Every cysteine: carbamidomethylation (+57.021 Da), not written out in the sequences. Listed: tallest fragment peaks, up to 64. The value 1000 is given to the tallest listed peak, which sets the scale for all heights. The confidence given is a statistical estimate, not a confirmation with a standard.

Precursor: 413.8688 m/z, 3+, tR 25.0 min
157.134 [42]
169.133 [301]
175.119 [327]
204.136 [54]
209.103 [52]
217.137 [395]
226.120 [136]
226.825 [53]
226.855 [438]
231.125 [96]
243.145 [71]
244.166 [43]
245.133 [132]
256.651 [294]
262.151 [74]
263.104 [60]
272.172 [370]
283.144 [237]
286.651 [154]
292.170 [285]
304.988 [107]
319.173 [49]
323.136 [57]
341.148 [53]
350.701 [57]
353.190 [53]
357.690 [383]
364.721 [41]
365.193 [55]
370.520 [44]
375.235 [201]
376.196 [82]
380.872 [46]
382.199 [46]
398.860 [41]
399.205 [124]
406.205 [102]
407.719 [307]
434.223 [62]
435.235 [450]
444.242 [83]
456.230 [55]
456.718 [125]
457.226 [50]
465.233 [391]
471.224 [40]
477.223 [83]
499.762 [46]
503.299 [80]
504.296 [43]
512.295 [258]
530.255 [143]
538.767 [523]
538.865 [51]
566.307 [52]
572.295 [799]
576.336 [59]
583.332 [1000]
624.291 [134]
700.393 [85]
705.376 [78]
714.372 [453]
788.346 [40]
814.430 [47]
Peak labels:
175.119,y1 +R
272.172,y2 +P
435.235,y3 +Y
572.295,y4 +H
286.651,y4++
700.393,y5 +K
350.701,y5++
814.430,y6 +N
407.719,y6++
465.233,y7++ +D
538.767,y8++ +F
399.205,y6-NH3++
456.230,y7-H2O++
456.718,y7-NH3++
530.255,y8-NH3++
283.144,a2
Proposed sequence: YFDNKHYPR - very high
Theoretical neutral mass: 1238.5833 Da
Mass error: +1.1 ppm
Cleavages seen: 8 of 8
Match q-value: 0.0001
Neutral mass: 1238.585 Da
Residues whose order the peaks leave open: none
Another precursor seems to contribute: IMAHLSR (2+, m/z 414.23): b2 245.133, y2 262.151, y3 375.235, y4 512.295, y5 583.332, y6 714.372

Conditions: The biological material was derived from Escherichia coli. Recorded for this sample: material: cells. The protease here was trypsin. Fragmentation method: HCD.